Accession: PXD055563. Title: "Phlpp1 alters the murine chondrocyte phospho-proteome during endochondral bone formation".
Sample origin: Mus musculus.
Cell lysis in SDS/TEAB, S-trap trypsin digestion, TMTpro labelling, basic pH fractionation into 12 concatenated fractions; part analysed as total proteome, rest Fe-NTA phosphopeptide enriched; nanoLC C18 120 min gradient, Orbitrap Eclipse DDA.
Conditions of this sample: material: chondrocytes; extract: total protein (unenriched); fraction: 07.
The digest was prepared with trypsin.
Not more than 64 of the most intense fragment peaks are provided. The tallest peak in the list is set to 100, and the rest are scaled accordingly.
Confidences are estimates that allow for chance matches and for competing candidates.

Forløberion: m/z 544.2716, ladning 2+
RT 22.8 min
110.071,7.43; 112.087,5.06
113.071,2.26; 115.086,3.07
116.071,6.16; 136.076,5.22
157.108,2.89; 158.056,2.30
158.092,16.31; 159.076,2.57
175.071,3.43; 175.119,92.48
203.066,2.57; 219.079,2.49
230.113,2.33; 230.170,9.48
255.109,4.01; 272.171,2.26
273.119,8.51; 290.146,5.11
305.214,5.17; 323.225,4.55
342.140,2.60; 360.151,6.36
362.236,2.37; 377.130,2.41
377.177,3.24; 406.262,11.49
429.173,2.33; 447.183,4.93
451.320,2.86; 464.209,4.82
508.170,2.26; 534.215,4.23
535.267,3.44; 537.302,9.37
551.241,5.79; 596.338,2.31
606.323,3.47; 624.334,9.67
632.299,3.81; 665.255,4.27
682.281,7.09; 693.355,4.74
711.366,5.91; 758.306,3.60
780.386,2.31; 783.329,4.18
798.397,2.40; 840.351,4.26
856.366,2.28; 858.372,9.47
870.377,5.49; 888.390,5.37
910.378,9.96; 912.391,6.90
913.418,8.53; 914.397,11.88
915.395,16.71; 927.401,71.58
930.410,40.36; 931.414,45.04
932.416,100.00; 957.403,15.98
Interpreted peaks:
ion	m/z
y1	175.119
y2	290.146
y3	377.177
y4	464.209
y5	551.241
y6	682.281
b1	406.262
b2	537.302
b3	624.334
b4	711.366
b5	798.397
b6	913.418
y1-H2O	157.108
y1-NH3	158.092
y2-NH3	273.119
y3-NH3	360.151
y4-NH3	447.183
y5-NH3	534.215
y6-NH3	665.255
b3-H2O	606.323
b4-H2O	693.355
b5-H2O	780.386
a3	596.338
precursor-H2O 2+	535.267
SSSD internal	377.130
R-NH3 immonium	112.087
tag ion	305.214
Interpretation: (tmtpro)-TMSSSDR
Conf.: very strong
Alternatives: none found
Modified residues: a TMTpro tag on the N-terminus | Molecular formula: C36[13C]7H75N11[15N]2O17S | Calculated monoisotopic mass: 1086.5300 Da | Matched intensity: 36% | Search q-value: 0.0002 | Protein match: Transcription initiation factor IIB (Gtf2b, P62915) | Position in protein: 106-112